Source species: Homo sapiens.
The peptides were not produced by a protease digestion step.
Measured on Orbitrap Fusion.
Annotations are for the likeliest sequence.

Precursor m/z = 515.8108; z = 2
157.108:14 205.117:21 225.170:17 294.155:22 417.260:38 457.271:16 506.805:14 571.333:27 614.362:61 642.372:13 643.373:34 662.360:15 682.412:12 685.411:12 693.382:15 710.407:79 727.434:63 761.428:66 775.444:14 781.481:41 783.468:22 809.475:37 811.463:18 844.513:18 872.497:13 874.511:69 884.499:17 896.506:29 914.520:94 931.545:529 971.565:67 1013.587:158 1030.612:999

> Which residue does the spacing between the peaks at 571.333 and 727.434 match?
The spacing of 156.101 matches arginine (R), whose residue mass is 156.101.

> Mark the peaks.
[(205.117, "y2"), (614.362, "y6"), (761.428, "y7"), (874.511, "y8"), (417.260, "b3"), (571.333, "b5"), (727.434, "b6"), (457.271, "b8++"), (710.407, "b6-NH3"), (809.475, "b7-NH3"), (896.506, "b8-NH3"), (506.805, "precursor-H2O++"), (1030.612, "precursor")]

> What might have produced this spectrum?
RLFPGRVSV
Assignment confidence: firm

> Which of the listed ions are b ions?
b3, b5, b6 and b8.

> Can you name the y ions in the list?
y2, y6, y7 and y8.